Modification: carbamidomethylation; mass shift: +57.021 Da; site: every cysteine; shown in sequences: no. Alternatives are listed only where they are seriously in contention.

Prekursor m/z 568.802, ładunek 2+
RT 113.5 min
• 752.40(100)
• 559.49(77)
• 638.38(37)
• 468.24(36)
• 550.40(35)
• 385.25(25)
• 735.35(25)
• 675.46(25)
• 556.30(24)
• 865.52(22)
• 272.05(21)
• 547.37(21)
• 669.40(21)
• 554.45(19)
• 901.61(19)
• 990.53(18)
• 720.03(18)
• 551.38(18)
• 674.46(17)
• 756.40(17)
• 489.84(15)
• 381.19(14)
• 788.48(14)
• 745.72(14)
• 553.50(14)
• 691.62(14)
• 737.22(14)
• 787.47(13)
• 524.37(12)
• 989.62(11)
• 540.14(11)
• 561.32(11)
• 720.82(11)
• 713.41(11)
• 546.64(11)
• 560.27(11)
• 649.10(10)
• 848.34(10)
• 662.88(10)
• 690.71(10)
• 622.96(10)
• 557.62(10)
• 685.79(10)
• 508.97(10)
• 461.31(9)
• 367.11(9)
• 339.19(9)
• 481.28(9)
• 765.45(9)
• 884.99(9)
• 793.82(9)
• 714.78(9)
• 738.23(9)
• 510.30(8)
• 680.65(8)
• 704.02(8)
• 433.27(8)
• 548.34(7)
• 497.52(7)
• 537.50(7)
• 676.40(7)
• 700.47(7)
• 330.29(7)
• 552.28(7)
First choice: (carb)-DLLNGLSYAK - 85%
Monoisotopic mass: 1135.5873 Da
Bond coverage: 8 of 9
Measured neutral mass: 1135.589 Da
Assigned peaks: 272.05: b2, 381.19: y3, 385.25: b3, 433.27: y8(2+), 468.24: y4, 481.28: b4-H2O, 489.84: y9(2+), 556.30: b5, 559.49: prec-H2O(2+), 638.38: y6, 669.40: b6, 735.35: y7-NH3, 752.40: y7, 756.40: b7, 865.52: y8, 990.53: b9

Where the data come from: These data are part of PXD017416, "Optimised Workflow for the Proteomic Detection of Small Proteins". The origin of the sample is Bacillus subtilis subsp. subtilis str. 168. Experimental condition: strain: 168 trp+; material: cells; extract: Lys-C digest; method: LTQ Orbitrap Elite, CID. Note that fragmentation was by CID. Fragment tolerance: 0.5 m/z.